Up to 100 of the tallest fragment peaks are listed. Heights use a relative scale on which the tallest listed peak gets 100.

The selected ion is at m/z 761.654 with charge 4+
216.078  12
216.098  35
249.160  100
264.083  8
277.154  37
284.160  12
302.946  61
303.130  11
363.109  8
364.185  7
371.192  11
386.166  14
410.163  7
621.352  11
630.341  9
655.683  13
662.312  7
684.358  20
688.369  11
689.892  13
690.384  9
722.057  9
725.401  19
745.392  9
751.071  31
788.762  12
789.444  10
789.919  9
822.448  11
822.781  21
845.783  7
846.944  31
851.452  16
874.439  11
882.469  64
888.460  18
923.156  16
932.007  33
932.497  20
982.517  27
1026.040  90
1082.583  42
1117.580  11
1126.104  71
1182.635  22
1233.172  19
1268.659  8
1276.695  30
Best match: IYSQSTLSLSTVANEAHNNLGVKRPTSR
How sure: firm
Other candidates: nothing close
Modified residues: none
Elemental formula: C129H215N41O44
Share of listed intensity explained: 78%
Backbone bonds with an ion: 16 of 27
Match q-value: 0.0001
Protein match: Calmodulin-regulated spectrin-associated protein 3 (CAMSAP3, Q9P1Y5)
Position in protein: 1044-1071
Species: Homo sapiens
Neutral mass: 3042.587 Da
Order taken from the database: I1-Y2, N18-R28
Fragment annotation:
SQ internal	216.098
a2	249.160
b2	277.154
SQS internal	303.130
b3	364.185
ANEA internal	386.166
y11^2	621.352
b6-H2O	662.312
y19^3	684.358
y12^2	689.892
y20^3	722.057
y13^2	725.401
y21^3	751.071
y22^3	788.762
y14^2	789.919
y23^3	822.448
y23^3 13C	822.781
y15^2	846.944
y24^3	851.452
y16^2	882.469
y26^3	923.156
y17^2	932.007
y18^2	982.517
y19^2	1026.040
y20^2	1082.583
y21-NH3^2	1117.580
y21^2	1126.104
y22^2	1182.635
y23^2	1233.172
y24^2	1276.695

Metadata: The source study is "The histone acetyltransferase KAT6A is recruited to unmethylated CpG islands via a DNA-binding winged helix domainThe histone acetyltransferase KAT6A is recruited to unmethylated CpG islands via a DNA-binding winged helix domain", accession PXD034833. The sample analysed here came from Homo sapiens. The sample: strain: HEK293; material: cells; extract: FLAG immunoprecipitation. The enzyme used for digestion was trypsin. Instrument = Q Exactive HF; fragmentation = HCD.